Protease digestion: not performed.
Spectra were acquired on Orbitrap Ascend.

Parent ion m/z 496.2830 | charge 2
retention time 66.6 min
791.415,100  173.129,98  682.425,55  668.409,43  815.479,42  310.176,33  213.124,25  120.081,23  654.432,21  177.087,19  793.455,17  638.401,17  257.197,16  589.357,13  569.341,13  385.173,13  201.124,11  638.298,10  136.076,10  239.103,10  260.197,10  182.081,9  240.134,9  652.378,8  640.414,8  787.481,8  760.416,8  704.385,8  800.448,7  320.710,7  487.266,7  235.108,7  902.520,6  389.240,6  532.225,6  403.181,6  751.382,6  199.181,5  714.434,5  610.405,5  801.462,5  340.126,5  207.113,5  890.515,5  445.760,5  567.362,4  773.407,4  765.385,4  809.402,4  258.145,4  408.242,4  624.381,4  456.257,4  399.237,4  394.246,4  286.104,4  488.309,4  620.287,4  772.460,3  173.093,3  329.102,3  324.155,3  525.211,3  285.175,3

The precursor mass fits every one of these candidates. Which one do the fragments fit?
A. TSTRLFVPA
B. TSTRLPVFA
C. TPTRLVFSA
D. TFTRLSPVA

C
Matching b and y ions: 3 for A, 3 for B, 11 for C and 4 for D.

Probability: 99%
Marked peaks:
120.081: immonium F
177.087: y2
285.175: b5²⁺
324.155: y3
399.237: b7-H2O²⁺
408.242: b7²⁺
445.760: y8²⁺
456.257: b4
567.362: internal PTRLV
569.341: b5
640.414: a6
668.409: b6
714.434: internal PTRLVF
787.481: a7
793.455: y7
815.479: b7
890.515: y8